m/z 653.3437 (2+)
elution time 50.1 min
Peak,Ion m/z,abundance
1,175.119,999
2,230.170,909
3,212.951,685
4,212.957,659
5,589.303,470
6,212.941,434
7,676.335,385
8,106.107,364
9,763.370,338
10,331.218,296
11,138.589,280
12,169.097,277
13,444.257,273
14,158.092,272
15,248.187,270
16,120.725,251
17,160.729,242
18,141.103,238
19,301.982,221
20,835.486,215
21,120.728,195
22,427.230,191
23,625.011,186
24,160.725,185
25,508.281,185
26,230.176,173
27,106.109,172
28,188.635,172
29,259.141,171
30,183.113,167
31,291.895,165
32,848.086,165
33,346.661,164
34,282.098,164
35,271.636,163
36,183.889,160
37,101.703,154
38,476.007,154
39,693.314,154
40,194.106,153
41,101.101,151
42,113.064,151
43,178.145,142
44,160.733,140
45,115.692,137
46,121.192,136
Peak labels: 175.12 (y1), 230.17 (intact tag), 589.30 (b3), 676.34 (b4), 763.37 (b5), 331.22 (b1), 444.26 (y4), 158.09 (y1-NH3), 427.23 (y4-NH3), 259.14 (y2-NH3)
ID: [TMT6plex]-TEESSVPATR 98%
Modifications: a TMT 6/10/11-plex tag on the N-terminus | Formula: C51[13C]4H93N14[15N]O21 | Monoisotopic mass: 1304.6775 Da | Mass error: -3.6 ppm | Intensity explained: 35% | Bond coverage: 6 of 9 | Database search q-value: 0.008 | Protein match: Kinesin-like protein (pav, Q8SXT9) | Species: Drosophila melanogaster | Neutral mass: 1304.673 Da

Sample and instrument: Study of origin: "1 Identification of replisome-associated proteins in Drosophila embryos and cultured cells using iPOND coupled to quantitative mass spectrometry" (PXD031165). Sample origin: Drosophila melanogaster. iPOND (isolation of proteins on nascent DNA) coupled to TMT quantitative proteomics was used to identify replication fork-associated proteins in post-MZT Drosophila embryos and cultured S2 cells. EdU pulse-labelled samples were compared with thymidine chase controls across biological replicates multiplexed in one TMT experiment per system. Experimental condition: material: whole embryos; time: 3-5 h after egg laying (post-MZT); extract: iPOND streptavidin pull-down of EdU-labelled nascent chromatin; multiplexed conditions: EdU pulse and thymidine chase replicates. For digestion, trypsin was used. For these spectra the fragmentation method was HCD.